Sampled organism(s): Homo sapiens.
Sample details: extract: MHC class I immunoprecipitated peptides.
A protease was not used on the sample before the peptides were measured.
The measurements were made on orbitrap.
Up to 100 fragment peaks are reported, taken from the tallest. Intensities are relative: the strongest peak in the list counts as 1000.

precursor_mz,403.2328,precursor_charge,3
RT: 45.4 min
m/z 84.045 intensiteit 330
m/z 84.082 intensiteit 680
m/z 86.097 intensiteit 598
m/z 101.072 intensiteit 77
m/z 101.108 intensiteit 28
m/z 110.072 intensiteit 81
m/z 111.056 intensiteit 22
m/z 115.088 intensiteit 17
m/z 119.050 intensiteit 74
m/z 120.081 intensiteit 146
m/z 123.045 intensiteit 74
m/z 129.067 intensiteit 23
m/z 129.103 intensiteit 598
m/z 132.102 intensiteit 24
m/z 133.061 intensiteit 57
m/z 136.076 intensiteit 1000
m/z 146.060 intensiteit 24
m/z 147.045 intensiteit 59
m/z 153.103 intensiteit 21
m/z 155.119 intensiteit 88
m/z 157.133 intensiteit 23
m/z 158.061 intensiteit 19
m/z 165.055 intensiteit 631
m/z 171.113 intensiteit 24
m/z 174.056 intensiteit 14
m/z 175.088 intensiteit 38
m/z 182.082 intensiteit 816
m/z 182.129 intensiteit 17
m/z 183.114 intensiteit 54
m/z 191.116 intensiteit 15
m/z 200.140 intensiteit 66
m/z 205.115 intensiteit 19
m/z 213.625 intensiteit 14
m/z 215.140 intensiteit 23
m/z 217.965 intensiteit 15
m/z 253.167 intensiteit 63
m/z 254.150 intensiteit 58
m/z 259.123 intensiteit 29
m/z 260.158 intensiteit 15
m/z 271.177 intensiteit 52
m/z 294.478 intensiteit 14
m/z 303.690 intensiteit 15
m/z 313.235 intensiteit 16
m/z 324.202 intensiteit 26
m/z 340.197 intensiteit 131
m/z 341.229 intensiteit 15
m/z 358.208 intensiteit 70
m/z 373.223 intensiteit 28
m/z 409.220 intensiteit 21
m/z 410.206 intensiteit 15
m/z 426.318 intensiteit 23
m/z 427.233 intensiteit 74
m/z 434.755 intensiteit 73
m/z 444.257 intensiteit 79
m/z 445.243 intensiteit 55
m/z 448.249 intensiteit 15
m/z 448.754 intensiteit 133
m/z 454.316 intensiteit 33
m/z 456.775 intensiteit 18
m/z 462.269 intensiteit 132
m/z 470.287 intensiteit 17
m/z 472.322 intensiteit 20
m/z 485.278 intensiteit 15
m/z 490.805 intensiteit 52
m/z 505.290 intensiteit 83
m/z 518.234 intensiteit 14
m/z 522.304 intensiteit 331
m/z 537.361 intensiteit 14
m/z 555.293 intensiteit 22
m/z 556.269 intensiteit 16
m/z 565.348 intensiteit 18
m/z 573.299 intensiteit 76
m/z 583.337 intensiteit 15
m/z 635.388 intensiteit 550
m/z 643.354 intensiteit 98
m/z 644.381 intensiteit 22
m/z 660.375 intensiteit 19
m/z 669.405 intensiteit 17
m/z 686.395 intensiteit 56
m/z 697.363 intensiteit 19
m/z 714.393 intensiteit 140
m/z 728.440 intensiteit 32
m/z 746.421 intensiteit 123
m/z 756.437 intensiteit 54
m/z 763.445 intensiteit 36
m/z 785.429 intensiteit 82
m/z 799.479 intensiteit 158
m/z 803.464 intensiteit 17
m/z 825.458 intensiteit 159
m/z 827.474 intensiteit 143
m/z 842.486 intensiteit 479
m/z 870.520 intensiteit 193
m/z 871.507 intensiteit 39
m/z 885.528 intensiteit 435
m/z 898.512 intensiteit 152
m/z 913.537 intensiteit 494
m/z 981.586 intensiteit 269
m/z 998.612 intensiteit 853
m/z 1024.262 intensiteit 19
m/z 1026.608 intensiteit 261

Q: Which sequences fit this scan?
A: KAASSQLRALY 0.99

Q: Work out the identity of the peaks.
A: 136.076 imm. Y, 998.612 a(10), 182.082 y(1), 84.082 imm. K-NH3, 86.097 imm. L/I, 635.388 y(5), 842.486 b(8), 522.304 y(4), 84.045 imm. Q-NH3, 1026.608 b(10), 825.458 b(8)-NH3, 448.754 b(9)-NH3++, 340.197 b(4)-H2O, 746.421 y(6)-NH3, 505.290 b(10)-NH3++, 101.072 imm. Q, 573.299 b(6), 427.233 b(5)-H2O, 358.208 b(4), 200.140 b(2), 253.167 b(3)-H2O, 254.150 b(3)-NH3, 445.243 b(5), 183.114 b(2)-NH3, 271.177 b(3), 763.445 y(6), 454.316 LRAL internal, 101.108 a(1), 555.293 b(6)-H2O, 182.129 b(2)-H2O, 556.269 b(6)-NH3, 341.229 LRA internal